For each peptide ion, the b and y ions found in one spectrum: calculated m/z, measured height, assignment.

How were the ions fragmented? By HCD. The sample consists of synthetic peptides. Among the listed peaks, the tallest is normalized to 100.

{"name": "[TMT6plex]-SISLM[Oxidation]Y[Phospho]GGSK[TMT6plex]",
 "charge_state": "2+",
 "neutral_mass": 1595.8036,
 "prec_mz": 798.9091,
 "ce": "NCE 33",
 "mz_array": [317.202,376.276,430.286,463.308,517.318,520.329,577.351,630.402,777.438,820.380,967.416,1020.467,1080.500,1167.532,1221.542,1280.616],
 "intensity_array": [71,41,100,18,60,16,36,47,16,30,18,5,13,30,5,8],
 "assignment": ["b(1)","y(1)","b(2)","y(2)","b(3)","y(3)","y(4)","b(4)","b(5)","y(5)","y(6)","b(6)","y(7)","y(8)","b(9)","y(9)"]}

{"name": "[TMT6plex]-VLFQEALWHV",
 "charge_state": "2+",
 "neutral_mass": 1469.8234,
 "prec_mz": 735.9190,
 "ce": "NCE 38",
 "mz_array": [255.145,329.239,441.224,442.323,589.391,625.346,677.379,717.450,846.492,917.529,1030.613,1216.693],
 "intensity_array": [94,23,14,26,26,2,5,27,50,100,87,11],
 "assignment": ["y(2)","b(1)","y(3)","b(2)","b(3)","y(5)","b(9)++","b(4)","b(5)","b(6)","b(7)","b(8)"]}

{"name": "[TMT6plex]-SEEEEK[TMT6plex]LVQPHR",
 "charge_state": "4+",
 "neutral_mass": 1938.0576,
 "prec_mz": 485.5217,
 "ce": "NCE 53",
 "mz_array": [137.082,156.593,175.119,205.119,312.178,317.202,409.231,446.245,537.289,575.287,595.819,636.358,652.361,704.330,833.373],
 "intensity_array": [1,2,100,3,32,38,57,64,6,49,19,6,1,28,14],
 "assignment": ["y(3)+++","y(2)++","y(1)","y(3)++","y(2)","b(1)","y(3)","b(2)","y(4)","b(3)","b(6)++","y(5)","b(7)++","b(4)","b(5)"]}

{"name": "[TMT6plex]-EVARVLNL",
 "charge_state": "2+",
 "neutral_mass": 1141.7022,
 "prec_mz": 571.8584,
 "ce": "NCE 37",
 "mz_array": [246.145,343.213,359.213,449.290,458.281,506.311,529.318,685.436,784.504],
 "intensity_array": [43,86,57,57,86,100,43,29,57],
 "assignment": ["y(2)","b(4)++","b(1)","b(6)++","b(2)","b(7)++","b(3)","y(6)","y(7)"]}

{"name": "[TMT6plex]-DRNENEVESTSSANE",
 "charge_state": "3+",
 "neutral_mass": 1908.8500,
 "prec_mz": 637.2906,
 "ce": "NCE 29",
 "mz_array": [148.060,262.103,494.238,543.773,608.294,651.810,702.334,745.850,789.366,824.884,881.906],
 "intensity_array": [42,51,21,36,85,58,70,78,100,79,27],
 "assignment": ["y(1)","y(2)","b(6)++","b(7)++","b(8)++","b(9)++","b(10)++","b(11)++","b(12)++","b(13)++","b(14)++"]}

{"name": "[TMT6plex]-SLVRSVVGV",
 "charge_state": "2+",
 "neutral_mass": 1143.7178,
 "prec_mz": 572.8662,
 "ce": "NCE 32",
 "mz_array": [118.086,175.108,274.176,317.202,343.232,373.245,386.748,430.286,436.282,485.816,514.327,529.355,616.378,685.456,715.446,828.530,871.556,970.625],
 "intensity_array": [14,60,37,32,55,3,39,22,47,100,74,25,10,5,18,21,7,10],
 "assignment": ["y(1)","y(2)","y(3)","b(1)","b(4)++","y(4)","b(5)++","b(2)","b(6)++","b(7)++","b(8)++","b(3)","y(6)","b(4)","y(7)","y(8)","b(6)","b(7)"]}

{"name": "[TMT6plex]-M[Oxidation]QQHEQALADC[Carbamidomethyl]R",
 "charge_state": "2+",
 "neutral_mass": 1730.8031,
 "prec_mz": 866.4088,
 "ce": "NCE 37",
 "mz_array": [175.119,335.150,514.245,521.214,549.764,633.323,634.298,705.335,833.393,962.436,1099.495,1227.553,1355.612,1397.668],
 "intensity_array": [9,100,4,5,4,3,4,5,9,8,14,4,6,3],
 "assignment": ["y(1)","y(2)","b(6)++","y(4)","b(7)++","b(3)","y(5)","y(6)","y(7)","y(8)","y(9)","y(10)","y(11)","b(10)"]}